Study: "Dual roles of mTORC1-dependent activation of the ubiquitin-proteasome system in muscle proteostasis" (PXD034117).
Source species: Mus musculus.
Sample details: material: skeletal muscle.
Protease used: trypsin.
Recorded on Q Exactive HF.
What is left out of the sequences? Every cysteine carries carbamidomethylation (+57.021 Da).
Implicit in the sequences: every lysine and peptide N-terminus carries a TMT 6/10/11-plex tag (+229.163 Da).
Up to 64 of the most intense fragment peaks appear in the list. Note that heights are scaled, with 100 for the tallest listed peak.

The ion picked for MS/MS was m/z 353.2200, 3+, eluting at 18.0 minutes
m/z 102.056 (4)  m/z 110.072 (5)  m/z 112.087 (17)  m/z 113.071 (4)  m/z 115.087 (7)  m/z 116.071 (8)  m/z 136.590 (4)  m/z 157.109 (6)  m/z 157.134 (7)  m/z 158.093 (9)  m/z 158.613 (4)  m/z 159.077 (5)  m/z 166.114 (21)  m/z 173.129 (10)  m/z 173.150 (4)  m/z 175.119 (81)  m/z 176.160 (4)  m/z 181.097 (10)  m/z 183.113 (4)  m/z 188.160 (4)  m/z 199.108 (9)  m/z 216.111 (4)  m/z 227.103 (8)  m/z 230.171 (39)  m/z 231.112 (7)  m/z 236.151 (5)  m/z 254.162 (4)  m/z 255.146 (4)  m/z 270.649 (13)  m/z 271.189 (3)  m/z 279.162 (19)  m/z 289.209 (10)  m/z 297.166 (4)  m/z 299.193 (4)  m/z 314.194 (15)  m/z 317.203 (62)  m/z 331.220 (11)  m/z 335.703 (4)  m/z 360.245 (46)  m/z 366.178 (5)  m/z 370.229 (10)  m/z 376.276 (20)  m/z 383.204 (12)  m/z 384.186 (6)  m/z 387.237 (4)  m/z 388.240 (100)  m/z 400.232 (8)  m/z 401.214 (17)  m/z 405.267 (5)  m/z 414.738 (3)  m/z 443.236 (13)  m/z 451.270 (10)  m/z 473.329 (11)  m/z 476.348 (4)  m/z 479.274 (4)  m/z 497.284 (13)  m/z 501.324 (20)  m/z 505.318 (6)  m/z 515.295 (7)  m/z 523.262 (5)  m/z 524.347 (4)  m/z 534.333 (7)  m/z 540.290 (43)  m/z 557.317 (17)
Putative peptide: SAIPERR
P(correct): 85%
Alternative assignments: another sequence or form (15%)
Modifications: only the fixed ones
Monoisotopic mass: 1056.6243 Da
Error: +13.1 ppm
Bonds covered: 5 of 6
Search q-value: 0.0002
Precursor neutral mass: 1056.638 Da
Explained peaks:
Imm-E 102.056
Imm-R-17 112.087
y1-18 157.109
y1-17 158.093
y2^2 166.114
y1 175.119
PE-28 internal 199.108
PE internal 227.103
whole tag 230.171
y4-17^2 270.649
y4^2 279.162
a1 289.209
y2-17 314.194
b1 317.203
y2 331.220
y5^2 335.703
a2 360.245
b2-18 370.229
PER internal 383.204
b2 388.240
y3-17 443.236
a3 473.329
b3 501.324
y4-17 540.290
y4 557.317